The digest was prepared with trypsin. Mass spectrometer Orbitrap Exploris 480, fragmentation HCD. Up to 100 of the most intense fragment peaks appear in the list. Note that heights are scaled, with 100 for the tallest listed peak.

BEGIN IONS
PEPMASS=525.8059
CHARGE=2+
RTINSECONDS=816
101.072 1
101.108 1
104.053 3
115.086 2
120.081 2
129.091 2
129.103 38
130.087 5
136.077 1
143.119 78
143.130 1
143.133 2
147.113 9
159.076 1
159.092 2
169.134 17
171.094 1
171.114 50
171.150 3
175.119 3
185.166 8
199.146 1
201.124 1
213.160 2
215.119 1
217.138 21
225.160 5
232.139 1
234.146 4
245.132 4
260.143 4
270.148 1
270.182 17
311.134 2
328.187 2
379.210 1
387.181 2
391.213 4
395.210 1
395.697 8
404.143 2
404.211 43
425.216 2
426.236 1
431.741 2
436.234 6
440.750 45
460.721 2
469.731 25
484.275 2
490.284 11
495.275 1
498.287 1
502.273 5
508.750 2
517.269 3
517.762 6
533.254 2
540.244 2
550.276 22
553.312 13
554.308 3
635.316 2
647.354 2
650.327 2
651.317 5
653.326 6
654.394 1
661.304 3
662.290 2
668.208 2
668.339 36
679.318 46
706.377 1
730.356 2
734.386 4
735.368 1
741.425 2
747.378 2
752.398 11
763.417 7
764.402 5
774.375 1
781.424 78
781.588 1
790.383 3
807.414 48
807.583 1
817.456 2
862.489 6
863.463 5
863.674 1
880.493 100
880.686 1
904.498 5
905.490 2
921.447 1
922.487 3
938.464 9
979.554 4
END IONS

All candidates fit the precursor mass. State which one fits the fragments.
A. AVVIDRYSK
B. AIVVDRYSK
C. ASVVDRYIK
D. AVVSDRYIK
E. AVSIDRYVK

Best fit: A

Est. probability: 99%
Fragment ions: 101.11: imm(K); 129.10: y(1)-H2O; 130.09: y(1)-NH3; 136.08: imm(Y); 143.12: a(2); 147.11: y(1); 171.11: b(2); 171.15: int VV-CO; 185.17: int VI-CO; 199.15: int VV; 213.16: int VI; 234.15: y(2); 270.18: b(3); 328.19: int VID; 391.21: y(6)++; 431.74: y(7)-H2O++; 440.75: y(7)++; 490.28: y(8)++; 553.31: y(4); 650.33: y(5)-H2O; 651.32: y(5)-NH3; 654.39: b(6); 668.34: y(5); 763.42: y(6)-H2O; 764.40: y(6)-NH3; 781.42: y(6); 817.46: b(7); 862.49: y(7)-H2O; 863.46: y(7)-NH3; 880.49: y(7); 904.50: b(8); 979.55: y(8)
Looks chimeric with: LMKENGFGR (2+, m/z 526.27): 175.12: y(1); 245.13: b(2); 379.21: y(3); 436.23: y(4); 502.27: b(4); 550.28: y(5); 679.32: y(6); 807.41: y(7)